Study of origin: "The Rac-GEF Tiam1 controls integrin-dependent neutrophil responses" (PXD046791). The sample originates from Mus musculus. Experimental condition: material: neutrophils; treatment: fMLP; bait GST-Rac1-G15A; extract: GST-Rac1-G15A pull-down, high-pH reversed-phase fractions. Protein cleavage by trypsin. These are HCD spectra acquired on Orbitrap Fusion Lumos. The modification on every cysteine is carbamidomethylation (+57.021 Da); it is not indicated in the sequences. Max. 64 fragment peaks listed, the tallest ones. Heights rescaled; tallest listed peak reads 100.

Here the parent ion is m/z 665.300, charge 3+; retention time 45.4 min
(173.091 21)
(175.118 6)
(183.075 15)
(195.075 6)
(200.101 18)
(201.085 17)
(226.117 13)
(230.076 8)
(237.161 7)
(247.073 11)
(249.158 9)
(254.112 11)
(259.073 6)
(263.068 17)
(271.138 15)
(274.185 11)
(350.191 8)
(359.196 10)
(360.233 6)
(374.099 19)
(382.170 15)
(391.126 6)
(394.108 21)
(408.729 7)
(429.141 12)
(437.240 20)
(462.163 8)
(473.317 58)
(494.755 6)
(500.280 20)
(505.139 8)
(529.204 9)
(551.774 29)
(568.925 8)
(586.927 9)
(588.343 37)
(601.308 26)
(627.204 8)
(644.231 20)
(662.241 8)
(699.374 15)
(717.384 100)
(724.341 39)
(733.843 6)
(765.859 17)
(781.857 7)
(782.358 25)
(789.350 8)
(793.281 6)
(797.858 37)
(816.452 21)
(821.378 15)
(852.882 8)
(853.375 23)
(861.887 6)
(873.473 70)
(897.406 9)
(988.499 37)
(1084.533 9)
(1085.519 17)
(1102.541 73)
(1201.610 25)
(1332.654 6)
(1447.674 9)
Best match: EAAQM(ox)DMVNDGVEDLRGK - 99%
PTMs: oxidation on M5 | Calculated mass: 1992.8881 Da | Explained intensity: 84% | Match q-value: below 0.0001 | Source protein: Glutathione S-transferase P 1 (Gstp1, P19157) | Location: 86-103 | Order not fixed by the main ion series: E1-A2, R16-K18
Labelled peaks:
* 717.384 = y6
* 1102.541 = y10
* 873.473 = y8
* 473.317 = y4
* 724.341 = y13++
* 988.499 = y9
* 588.343 = y5
* 797.858 = y14++
* 551.774 = y10++
* 601.308 = y11++
* 1201.610 = y11
* 853.375 = y15-NH3++
* 816.452 = y7
* 394.108 = internal M(ox)DM
* 173.091 = a2
* 644.231 = b6-H2O
* 437.240 = y8++
* 200.101 = internal AQ
* 1085.519 = y10-NH3
* 263.068 = internal M(ox)D
* 765.859 = y14-CH4SO++
* 201.085 = b2
* 382.170 = b4-H2O
* 271.138 = internal AAQ
* 699.374 = y6-H2O
* 183.075 = b2-H2O
* 247.073 = internal DM
* 254.112 = b3-H2O
* 359.196 = y6++
* 529.204 = b5-H2O
* 1447.674 = y13
* 1084.533 = y10-H2O
* 897.406 = y16++
* 230.076 = internal ND
* 350.191 = y6-H2O++
* 462.163 = internal AQM(ox)D
* 662.241 = b6
* 789.350 = y14-NH3++
* 852.882 = y15-H2O++
* 237.161 = y4++
* 408.729 = y7++
* 793.281 = b7
* 360.233 = y3
* 391.126 = internal QM(ox)D
* 494.755 = y9++
* 1332.654 = y12
* 861.887 = y15++